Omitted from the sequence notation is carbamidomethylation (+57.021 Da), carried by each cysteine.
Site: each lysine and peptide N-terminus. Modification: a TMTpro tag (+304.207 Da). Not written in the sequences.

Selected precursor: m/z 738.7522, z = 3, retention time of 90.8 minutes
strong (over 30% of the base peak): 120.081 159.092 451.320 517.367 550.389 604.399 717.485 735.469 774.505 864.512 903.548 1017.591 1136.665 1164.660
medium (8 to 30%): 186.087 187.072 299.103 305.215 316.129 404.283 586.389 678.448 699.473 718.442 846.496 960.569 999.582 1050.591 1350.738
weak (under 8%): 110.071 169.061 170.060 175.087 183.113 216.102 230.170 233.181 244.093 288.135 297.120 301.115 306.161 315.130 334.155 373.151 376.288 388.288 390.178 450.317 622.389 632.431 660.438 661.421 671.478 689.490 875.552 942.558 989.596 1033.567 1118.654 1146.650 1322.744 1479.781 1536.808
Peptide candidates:
1) VLSIGEGGFWEGQVK (prob. 99%)
Formula: C90[13C]14H162N20[15N]4O28; Calculated mass: 2213.2341 Da; Precursor error: +0.3 ppm; Intensity explained: 94%; Cleavages seen: 14 of 14; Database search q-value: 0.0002; From protein: SH3 and multiple ankyrin repeat domains protein 1 (Shank1, Q9WV48); Order not fixed by the main ion series: none
Peaks accounted for: 120.081: Imm-F; 159.092: Imm-W; 169.061: int GE-H2O; 186.087: int GQ; 187.072: int GE; 244.093: int GEG; 288.135: int WE-CO; 297.120: int EGQ-H2O; 301.115: int GEGG; 305.215: intact tag; 306.161: int FW-CO; 315.130: int EGQ; 316.129: int WE; 334.155: int FW; 373.151: int WEG; 376.288: a(1); 404.283: b(1); 451.320: y(1); 517.367: b(2); 550.389: y(2); 586.389: b(3)-H2O; 604.399: b(3); 660.438: y(3)-H2O; 661.421: y(3)-NH3; 678.448: y(3); 689.490: a(4); 699.473: b(4)-H2O; 717.485: b(4); 718.442: y(4)-NH3; 735.469: y(4); 774.505: b(5); 846.496: y(5)-H2O; 864.512: y(5); 875.552: a(6); 903.548: b(6); 942.558: b(7)-H2O; 960.569: b(7); 989.596: a(8); 999.582: b(8)-H2O; 1017.591: b(8); 1033.567: y(6)-NH3; 1050.591: y(6); 1136.665: a(9); 1146.650: b(9)-H2O; 1164.660: b(9); 1322.744: a(10); 1350.738: b(10); 1479.781: b(11); 1536.808: b(12)

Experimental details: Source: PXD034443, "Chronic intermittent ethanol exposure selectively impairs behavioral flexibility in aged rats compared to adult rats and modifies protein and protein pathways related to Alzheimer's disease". The material is from Rattus norvegicus. Recorded for this sample: material: hippocampus; time: young adult (8 weeks old at start); tmt mix: ethanol gavage and water gavage rats; fraction: 10. Proteolytic enzyme: trypsin. Spectra were acquired on Q Exactive HF.